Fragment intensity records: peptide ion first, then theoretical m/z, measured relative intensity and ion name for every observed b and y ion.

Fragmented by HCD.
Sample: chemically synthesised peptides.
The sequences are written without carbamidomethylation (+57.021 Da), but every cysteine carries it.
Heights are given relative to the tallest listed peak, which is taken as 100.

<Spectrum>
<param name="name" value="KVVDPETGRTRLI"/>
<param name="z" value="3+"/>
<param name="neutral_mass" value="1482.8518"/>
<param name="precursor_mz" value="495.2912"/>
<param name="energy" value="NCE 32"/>
<mz>132.10 228.17 245.19 270.16 327.24 358.23 401.29 408.76 442.27 473.28 502.33 521.80 579.32 620.34 628.85 668.36 678.39 816.51 1042.60</mz>
<intensity>1 3 1 1 1 1 1 7 4 1 1 100 6 1 30 1 23 1 1</intensity>
<annotation>"y1" "b2" "y2" "b5²⁺" "b3" "y6²⁺" "y3" "y7²⁺" "b4" "y8²⁺" "y4" "y9²⁺" "y10²⁺" "b11²⁺" "y11²⁺" "b6" "y12²⁺" "y7" "y9"</annotation>
</Spectrum>

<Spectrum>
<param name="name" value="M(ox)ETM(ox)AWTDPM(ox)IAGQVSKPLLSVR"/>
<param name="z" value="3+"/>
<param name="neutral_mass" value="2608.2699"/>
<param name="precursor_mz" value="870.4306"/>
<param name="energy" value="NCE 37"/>
<mz>175.12 277.09 361.22 378.13 525.17 596.21 627.88 684.44 806.47 812.54 899.57 998.64 1126.69 1183.72 1254.75 1367.84</mz>
<intensity>23 40 17 25 7 7 12 100 34 19 75 39 9 75 69 18</intensity>
<annotation>"y1" "b2" "y3" "b3" "b4" "b5" "y12²⁺" "y6" "y15²⁺" "y7" "y8" "y9" "y10" "y11" "y12" "y13"</annotation>
</Spectrum>

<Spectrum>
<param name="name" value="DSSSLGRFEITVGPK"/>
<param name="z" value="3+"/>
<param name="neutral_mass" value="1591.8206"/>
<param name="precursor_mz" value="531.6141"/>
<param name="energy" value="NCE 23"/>
<mz>203.07 244.17 290.10 301.19 307.70 377.13 400.26 490.21 490.23 501.30 552.31 608.86 614.39 652.37 695.89 703.34 739.40 743.43 890.50</mz>
<intensity>18 1 1 2 1 2 1 3 3 3 44 27 4 52 100 1 4 1 1</intensity>
<annotation>"b2" "y2" "b3" "y3" "y6²⁺" "b4" "y4" "b5" "b9²⁺" "y5" "y10²⁺" "y11²⁺" "y6" "y12²⁺" "y13²⁺" "b7" "y14²⁺" "y7" "y8"</annotation>
</Spectrum>

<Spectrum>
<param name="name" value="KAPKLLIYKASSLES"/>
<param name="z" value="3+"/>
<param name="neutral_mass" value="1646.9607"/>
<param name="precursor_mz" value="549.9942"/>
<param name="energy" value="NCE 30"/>
<mz>106.05 200.14 235.09 269.69 297.19 326.23 348.18 361.19 382.77 425.29 435.21 464.30 528.35 563.87 607.39 650.90 651.46 707.45 721.37 724.92 760.44 764.54 771.97 884.44 927.60 997.52 1055.70 1110.60 1126.73 1213.77</mz>
<intensity>100 22 17 3 5 12 1 1 10 9 1 4 5 8 9 24 18 55 5 5 2 17 32 12 13 5 4 1 2 1</intensity>
<annotation>"y1" "b2" "y2" "b5²⁺" "b3" "b6²⁺" "y3" "y7²⁺" "b7²⁺" "b4" "y4" "b8²⁺" "b9²⁺" "b10²⁺" "b11²⁺" "b12²⁺" "b6" "b13²⁺" "y7" "y13²⁺" "y14²⁺" "b7" "b14²⁺" "y8" "b8" "y9" "b9" "y10" "b10" "b11"</annotation>
</Spectrum>

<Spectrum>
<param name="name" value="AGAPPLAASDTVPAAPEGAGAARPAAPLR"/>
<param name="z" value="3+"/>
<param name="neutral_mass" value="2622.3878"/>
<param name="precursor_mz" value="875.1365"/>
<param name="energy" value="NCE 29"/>
<mz>129.07 175.12 200.10 297.16 394.21 507.29 554.32 578.33 624.38 649.37 667.37 702.89 736.40 786.93 836.47 886.99 944.51 988.02 1023.54 1051.54 1059.06 1115.60</mz>
<intensity>5 12 8 16 6 28 18 42 5 20 9 8 8 100 21 32 16 57 59 9 46 9</intensity>
<annotation>"b2" "y1" "b3" "b4" "b5" "b6" "y12²⁺" "b7" "y6" "b8" "y14²⁺" "y15²⁺" "b9" "y17²⁺" "y18²⁺" "y19²⁺" "y20²⁺" "y21²⁺" "y22²⁺" "b12" "y23²⁺" "y24²⁺"</annotation>
</Spectrum>